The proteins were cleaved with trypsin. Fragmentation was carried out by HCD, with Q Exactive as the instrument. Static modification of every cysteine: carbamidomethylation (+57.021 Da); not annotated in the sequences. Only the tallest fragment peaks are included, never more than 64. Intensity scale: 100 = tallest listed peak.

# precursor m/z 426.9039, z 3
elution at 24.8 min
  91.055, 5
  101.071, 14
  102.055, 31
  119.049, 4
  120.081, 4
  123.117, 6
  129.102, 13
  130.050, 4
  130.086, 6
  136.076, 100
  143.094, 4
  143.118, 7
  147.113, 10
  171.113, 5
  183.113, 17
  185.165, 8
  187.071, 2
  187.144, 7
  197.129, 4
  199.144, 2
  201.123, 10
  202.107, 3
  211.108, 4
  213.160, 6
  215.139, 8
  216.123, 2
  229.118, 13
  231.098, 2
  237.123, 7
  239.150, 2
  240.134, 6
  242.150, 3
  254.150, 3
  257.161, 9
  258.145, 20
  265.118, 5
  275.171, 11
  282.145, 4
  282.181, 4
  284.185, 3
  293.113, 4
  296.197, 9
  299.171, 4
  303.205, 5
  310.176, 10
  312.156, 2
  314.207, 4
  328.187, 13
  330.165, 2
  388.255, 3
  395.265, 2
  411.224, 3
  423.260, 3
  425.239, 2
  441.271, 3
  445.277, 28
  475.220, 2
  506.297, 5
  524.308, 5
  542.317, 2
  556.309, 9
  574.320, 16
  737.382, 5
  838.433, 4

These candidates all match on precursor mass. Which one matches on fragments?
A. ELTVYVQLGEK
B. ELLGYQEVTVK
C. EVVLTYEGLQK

C
Matched b and y ion counts: 2 for A, 1 for B and 11 for C.

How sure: 99%
Labelled peaks:
101.071,imm(Q)
102.055,a1
129.102,y1-H2O
130.086,y1-NH3
136.076,imm(Y)
143.118,GL-CO internal
147.113,y1
171.113,GL internal
185.165,VL-CO internal
187.071,EG internal
187.144,LT-CO internal
197.129,LT-H2O internal
199.144,VV internal
201.123,a2
211.108,b2-H2O
213.160,VL internal
215.139,LT internal
229.118,b2
237.123,TY-CO internal
242.150,LQ internal
257.161,y2-H2O
258.145,y2-NH3
265.118,TY internal
275.171,y2
293.113,YE internal
296.197,VLT-H2O internal
299.171,GLQ internal
310.176,b3-H2O
314.207,VLT internal
328.187,b3
388.255,y3
423.260,b4-H2O
441.271,b4
445.277,y4
524.308,b5-H2O
542.317,b5
556.309,y5-H2O
574.320,y5
737.382,y6
838.433,y7